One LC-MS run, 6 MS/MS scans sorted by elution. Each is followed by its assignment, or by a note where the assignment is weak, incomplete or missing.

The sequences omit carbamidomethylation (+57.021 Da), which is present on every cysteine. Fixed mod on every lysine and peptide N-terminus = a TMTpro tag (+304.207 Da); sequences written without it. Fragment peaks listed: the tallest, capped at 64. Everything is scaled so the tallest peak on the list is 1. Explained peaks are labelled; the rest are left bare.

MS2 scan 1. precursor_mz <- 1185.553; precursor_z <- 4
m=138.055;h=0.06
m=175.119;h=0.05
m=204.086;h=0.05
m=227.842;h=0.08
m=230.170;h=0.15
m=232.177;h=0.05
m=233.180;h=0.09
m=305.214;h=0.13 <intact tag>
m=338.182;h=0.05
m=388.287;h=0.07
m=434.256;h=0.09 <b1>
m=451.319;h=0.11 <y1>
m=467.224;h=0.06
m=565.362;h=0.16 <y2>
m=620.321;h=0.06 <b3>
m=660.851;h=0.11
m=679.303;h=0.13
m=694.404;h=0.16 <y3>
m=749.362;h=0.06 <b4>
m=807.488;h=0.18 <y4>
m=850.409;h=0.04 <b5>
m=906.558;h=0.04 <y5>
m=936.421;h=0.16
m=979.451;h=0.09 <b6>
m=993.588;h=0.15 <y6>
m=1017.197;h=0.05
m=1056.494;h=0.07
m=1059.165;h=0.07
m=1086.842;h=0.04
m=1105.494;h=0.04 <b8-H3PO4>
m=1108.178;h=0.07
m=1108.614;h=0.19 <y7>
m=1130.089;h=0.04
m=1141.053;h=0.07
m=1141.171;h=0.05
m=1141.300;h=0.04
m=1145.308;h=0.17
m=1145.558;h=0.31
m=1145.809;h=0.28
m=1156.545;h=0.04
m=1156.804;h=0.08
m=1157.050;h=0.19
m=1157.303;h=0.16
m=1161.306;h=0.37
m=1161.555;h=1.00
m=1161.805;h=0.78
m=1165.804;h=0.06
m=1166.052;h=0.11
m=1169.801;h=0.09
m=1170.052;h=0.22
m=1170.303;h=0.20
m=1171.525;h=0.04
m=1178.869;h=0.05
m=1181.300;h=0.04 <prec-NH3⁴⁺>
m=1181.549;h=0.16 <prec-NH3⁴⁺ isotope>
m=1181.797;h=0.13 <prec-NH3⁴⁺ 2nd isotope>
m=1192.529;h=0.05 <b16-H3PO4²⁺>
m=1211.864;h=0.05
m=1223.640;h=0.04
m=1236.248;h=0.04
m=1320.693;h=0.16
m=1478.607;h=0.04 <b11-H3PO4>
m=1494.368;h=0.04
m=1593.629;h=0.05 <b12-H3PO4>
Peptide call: EGEETEGS(+79.97)EEDDKENDKTEEM(+15.99)PNDSVLENK
Estimated confidence: 0.98
Other possibilities: none close
Modifications: phosphorylation on S8 and oxidation on M21
Intensity explained: 24%
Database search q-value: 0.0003
Neutral mass: 4738.183 Da
Residues whose order the peaks leave open: G2-E3, G7-N23

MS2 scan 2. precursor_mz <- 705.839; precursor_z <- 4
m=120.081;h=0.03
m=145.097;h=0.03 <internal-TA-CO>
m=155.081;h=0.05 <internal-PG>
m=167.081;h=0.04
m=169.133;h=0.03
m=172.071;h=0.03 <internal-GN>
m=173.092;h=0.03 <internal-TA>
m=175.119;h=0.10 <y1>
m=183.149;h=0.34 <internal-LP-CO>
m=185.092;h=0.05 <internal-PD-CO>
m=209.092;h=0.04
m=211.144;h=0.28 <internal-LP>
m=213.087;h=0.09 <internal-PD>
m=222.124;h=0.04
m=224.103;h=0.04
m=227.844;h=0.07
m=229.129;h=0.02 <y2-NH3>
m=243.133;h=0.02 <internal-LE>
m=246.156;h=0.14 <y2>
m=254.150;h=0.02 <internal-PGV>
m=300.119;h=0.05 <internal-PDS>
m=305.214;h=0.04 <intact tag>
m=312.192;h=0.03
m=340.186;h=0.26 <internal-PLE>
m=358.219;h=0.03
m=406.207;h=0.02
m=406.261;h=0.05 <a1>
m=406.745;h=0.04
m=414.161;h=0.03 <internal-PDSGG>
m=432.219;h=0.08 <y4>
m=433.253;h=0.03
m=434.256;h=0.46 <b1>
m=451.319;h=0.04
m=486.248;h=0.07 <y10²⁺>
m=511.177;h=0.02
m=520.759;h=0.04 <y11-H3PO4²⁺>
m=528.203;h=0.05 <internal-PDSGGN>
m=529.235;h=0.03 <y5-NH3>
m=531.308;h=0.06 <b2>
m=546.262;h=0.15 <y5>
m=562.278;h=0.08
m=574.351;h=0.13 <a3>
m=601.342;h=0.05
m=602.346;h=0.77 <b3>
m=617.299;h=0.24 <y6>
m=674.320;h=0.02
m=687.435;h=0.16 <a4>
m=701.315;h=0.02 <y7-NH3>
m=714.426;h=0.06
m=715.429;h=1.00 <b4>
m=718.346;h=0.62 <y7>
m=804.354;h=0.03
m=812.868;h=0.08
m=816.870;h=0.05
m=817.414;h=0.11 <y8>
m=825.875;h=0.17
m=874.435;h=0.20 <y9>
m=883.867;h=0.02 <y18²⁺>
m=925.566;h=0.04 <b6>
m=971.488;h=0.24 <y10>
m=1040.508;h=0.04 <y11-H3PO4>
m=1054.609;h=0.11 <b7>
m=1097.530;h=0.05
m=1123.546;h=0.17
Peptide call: EPALPLEPDSGGNTS(+79.97)PGVTANGEAR
Estimated confidence: 0.98
Other possibilities: none close
Modifications: phosphorylation on S15
Intensity explained: 83%
Neutral mass: 2819.327 Da
Residues whose order the peaks leave open: P5-L6, P8-S15, G22-E23

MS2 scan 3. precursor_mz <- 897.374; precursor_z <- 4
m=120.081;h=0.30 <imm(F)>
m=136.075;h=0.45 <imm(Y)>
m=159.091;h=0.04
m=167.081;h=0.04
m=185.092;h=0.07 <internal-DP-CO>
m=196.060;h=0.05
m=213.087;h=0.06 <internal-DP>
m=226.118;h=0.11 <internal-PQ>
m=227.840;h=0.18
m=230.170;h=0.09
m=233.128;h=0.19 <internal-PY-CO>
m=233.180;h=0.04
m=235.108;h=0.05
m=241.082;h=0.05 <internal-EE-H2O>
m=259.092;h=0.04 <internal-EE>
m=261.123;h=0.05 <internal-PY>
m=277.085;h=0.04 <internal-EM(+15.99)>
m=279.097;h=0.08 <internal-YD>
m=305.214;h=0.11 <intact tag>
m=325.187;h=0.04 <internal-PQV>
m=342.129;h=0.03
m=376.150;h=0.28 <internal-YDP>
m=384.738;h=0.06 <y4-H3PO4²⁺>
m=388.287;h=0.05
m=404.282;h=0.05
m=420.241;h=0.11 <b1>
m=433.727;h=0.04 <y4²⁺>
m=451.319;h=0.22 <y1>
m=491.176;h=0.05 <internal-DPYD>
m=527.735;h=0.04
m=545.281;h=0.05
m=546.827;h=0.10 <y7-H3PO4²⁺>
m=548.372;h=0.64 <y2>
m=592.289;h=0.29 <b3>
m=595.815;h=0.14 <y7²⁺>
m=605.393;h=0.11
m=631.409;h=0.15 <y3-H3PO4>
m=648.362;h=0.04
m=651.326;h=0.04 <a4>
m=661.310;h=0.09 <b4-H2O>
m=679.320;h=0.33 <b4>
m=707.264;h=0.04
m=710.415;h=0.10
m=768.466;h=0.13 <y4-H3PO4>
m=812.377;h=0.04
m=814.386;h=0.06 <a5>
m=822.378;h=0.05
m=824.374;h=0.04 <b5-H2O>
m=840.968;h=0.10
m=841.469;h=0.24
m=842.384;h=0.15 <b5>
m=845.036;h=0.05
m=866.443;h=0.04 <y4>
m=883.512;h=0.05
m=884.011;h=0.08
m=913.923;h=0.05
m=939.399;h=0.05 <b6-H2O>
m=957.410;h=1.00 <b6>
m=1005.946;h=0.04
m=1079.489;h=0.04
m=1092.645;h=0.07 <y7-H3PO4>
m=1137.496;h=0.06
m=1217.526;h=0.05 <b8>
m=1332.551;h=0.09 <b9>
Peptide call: DGDSYDPYDFS(+79.97)DTEEEM(+15.99)PQVHT(+79.97)PK
Estimated confidence: 0.65
Other possibilities: DGDSYDPYDFSDT(+79.97)EEEM(+15.99)PQVHT(+79.97)PK (prob. 0.30)
Neutral mass: 3585.467 Da

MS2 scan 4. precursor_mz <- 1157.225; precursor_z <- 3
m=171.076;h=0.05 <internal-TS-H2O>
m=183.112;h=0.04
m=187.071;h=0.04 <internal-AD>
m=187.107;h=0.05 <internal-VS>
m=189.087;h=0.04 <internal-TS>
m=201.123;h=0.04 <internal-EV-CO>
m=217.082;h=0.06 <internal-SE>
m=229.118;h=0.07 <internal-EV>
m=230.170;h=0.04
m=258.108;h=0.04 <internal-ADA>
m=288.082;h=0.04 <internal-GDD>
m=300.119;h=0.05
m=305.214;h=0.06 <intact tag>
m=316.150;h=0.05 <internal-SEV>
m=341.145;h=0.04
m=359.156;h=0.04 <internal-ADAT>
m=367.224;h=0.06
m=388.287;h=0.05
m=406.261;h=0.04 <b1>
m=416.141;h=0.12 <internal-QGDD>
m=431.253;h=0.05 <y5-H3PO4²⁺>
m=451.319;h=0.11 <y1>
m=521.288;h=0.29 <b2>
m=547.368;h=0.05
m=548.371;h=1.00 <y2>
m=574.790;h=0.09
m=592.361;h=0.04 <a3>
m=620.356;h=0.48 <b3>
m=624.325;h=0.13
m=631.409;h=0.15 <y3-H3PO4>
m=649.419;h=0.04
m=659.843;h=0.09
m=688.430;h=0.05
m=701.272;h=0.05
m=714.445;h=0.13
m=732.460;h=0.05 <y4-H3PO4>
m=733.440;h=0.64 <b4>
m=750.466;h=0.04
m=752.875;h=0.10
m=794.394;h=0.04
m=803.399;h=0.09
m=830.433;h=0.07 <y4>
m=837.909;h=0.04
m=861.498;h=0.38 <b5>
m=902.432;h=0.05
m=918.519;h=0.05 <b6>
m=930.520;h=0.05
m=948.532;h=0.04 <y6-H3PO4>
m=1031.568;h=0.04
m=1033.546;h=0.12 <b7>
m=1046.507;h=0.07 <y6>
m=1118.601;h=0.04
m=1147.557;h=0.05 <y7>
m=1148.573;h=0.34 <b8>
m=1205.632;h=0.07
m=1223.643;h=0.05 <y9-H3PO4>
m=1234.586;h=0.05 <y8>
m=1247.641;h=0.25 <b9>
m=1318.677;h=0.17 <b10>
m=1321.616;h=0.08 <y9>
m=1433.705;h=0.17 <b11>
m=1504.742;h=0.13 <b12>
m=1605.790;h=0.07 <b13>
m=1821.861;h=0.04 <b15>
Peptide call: TDVIQGDDVADATSEVEVSSTSETT(+79.97)PK
Estimated confidence: 0.70
Other possibilities: TDVIQGDDVADATSEVEVSSTSET(+79.97)TPK (prob. 0.20); TDVIQGDDVADATSEVEVSSTS(+79.97)ETTPK (prob. 0.05)
Neutral mass: 3468.653 Da

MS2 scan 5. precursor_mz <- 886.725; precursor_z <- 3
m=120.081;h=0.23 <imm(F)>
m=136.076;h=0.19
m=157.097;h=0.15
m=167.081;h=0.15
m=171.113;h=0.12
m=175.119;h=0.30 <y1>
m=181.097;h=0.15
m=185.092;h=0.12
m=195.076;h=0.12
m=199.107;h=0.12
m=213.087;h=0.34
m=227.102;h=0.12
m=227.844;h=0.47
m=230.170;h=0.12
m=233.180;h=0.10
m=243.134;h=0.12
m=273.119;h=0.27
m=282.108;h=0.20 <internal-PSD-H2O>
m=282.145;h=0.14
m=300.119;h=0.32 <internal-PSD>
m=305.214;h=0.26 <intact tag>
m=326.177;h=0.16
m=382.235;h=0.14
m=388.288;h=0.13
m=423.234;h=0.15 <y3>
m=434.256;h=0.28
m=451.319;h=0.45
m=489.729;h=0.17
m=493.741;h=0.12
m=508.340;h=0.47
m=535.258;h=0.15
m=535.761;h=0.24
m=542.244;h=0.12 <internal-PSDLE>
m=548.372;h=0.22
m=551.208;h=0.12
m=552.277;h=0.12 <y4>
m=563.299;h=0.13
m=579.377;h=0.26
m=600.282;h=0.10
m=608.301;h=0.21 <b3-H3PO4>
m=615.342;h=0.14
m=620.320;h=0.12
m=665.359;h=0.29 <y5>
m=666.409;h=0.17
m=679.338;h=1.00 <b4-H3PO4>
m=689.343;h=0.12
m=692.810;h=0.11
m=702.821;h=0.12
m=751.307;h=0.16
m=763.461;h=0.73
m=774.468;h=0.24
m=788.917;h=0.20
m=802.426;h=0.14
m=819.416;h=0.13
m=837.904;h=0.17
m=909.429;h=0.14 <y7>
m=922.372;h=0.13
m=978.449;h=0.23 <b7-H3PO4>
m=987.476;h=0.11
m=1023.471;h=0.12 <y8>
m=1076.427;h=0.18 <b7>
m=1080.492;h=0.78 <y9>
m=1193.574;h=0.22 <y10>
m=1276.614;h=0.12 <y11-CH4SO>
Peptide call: SM(+15.99)S(+79.97)APSDLEM(+15.99)IGNEDLEFTR
Estimated confidence: 0.70
Other possibilities: S(+79.97)M(+15.99)SAPSDLEM(+15.99)IGNEDLEFTR (prob. 0.20); SM(+15.99)SAPS(+79.97)DLEM(+15.99)IGNEDLEFTR (prob. 0.05)
Neutral mass: 2657.153 Da

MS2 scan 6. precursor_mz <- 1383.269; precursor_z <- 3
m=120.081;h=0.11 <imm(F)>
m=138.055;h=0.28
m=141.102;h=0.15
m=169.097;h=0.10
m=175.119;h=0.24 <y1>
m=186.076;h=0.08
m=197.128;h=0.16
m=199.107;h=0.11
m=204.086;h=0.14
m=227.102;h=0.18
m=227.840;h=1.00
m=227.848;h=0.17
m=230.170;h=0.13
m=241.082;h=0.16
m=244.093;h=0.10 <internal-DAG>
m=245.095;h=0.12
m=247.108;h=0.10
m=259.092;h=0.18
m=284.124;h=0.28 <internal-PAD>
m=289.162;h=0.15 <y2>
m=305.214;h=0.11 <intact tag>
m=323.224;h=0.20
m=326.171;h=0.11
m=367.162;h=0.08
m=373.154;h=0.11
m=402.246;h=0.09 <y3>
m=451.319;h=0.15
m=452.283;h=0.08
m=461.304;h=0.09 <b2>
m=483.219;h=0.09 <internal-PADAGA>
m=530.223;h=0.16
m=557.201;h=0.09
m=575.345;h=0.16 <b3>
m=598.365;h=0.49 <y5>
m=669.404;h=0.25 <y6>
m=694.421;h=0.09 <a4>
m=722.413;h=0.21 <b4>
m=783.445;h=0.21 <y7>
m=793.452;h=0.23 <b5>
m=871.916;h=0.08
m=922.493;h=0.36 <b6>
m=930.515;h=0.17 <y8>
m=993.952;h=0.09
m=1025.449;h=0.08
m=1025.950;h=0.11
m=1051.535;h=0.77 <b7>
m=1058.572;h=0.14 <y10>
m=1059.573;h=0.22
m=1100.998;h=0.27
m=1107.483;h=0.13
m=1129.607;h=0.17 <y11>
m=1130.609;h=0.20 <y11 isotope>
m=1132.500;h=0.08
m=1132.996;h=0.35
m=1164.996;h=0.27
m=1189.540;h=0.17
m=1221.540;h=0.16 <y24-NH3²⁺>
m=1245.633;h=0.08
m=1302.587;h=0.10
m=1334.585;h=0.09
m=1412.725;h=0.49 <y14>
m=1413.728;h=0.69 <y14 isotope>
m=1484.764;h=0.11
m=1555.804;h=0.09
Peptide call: GVNFAEEPMQS(+79.97)DSEDGEEEEAAPADAGAFNAPVINR
Estimated confidence: 0.50
Other possibilities: GVNFAEEPMQSDS(+79.97)EDGEEEEAAPADAGAFNAPVINR (prob. 0.40)
Neutral mass: 4146.785 Da

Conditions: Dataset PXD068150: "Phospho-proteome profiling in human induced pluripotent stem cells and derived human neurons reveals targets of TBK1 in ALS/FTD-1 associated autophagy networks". Material from Homo sapiens was analysed. Sample conditions: method: TMTpro 18-plex, Orbitrap HCD MS2. The digest was prepared with trypsin. Which fragmentation method? HCD.